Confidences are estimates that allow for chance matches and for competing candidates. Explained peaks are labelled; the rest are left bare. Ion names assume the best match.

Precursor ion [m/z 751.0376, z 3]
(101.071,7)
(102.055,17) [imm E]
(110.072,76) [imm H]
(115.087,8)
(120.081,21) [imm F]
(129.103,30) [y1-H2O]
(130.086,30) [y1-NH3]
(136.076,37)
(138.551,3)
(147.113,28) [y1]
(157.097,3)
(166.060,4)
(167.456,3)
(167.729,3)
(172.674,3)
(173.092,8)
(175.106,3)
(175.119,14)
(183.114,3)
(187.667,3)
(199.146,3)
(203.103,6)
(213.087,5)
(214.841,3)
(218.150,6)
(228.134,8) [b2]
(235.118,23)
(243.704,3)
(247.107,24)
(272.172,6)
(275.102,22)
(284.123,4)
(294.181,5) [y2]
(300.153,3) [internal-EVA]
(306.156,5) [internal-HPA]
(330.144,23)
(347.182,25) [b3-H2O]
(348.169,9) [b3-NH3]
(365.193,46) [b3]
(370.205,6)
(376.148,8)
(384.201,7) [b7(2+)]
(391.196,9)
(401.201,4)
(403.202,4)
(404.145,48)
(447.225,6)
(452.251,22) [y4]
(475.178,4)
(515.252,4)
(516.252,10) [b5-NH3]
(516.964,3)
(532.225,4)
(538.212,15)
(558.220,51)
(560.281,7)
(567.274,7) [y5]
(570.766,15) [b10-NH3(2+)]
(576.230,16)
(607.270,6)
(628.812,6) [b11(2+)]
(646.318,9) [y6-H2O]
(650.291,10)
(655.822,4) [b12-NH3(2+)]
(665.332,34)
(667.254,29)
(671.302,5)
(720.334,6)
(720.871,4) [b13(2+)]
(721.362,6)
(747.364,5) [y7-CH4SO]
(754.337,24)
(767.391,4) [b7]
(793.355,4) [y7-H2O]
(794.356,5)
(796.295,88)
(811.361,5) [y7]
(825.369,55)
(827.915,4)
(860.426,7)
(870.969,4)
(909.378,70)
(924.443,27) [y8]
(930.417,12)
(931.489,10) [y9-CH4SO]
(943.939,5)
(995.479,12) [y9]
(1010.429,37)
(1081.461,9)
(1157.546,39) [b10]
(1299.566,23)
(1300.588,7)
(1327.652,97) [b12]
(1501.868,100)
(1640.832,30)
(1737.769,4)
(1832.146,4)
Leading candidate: LNHPAPHFNEVALM[+15.9949]PN[+0.9840]GTFK
P(correct): 0.99
Modifications: oxidation on M14 and deamidation on N16; Monoisotopic mass: 2250.0892 Da; Precursor mass error: +0.8 ppm; Cleavages seen: 11 of 19; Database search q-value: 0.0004; Protein: thioredoxin-dependent peroxiredoxin (Tb09.160.4250, Q38EX8); Position in protein: 8-27; Taxon: Trypanosoma brucei; Order not fixed by the main ion series: L1-N2, P4-H7, F8-E10, M14-P15, G17-T18

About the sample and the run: The sample comes from Trypanosoma brucei. Sample conditions: material: cells; time: bloodstream form. Protease: trypsin. Instrument used: Q Exactive. Where isotope peaks gave a fragment's charge, it was converted to its singly charged m/z.